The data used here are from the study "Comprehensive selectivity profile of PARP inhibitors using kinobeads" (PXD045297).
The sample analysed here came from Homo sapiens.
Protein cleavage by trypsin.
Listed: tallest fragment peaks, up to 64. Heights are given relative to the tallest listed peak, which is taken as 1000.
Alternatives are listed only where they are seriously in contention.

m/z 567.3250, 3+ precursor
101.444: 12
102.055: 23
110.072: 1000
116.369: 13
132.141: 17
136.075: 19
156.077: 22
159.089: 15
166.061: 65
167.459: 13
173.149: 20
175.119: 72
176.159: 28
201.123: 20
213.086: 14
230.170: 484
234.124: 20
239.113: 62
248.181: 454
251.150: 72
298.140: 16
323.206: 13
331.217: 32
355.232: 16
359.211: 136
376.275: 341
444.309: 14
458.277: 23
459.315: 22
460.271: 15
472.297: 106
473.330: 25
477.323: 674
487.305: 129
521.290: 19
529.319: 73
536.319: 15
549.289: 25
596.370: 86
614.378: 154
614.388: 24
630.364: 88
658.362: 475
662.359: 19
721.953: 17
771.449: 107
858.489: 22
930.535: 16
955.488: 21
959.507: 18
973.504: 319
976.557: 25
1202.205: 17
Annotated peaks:
| m/z | ion |
|---|---|
| 376.275 | y1 |
| 477.323 | y2 |
| 614.378 | y3 |
| 359.211 | b1 |
| 472.297 | b2 |
| 529.319 | b3 |
| 658.362 | b4 |
| 771.449 | b5 |
| 973.504 | b7 |
| 459.315 | y2-H2O |
| 596.370 | y3-H2O |
| 355.232 | y4-H2O++ |
| 955.488 | b7-H2O |
| 331.217 | a1 |
| 630.364 | a4 |
| 201.123 | internal IS |
| 239.113 | internal HT |
| 251.150 | internal IH |
| 102.055 | immonium E |
| 110.072 | immonium H |
| 230.170 | cleaved tag |
Match: [TMT6plex]-ELGEISDIHTK[TMT6plex] - firm
Modified residues: a TMT 6/10/11-plex tag on the N-terminus and a TMT 6/10/11-plex tag on K11 | Monoisotopic mass: 1698.9558 Da | Precursor error: -1.5 ppm | Intensity explained: 78% | Bond coverage: 9 of 10 | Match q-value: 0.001 | Protein's organism: Homo sapiens | Observed mass: 1698.953 Da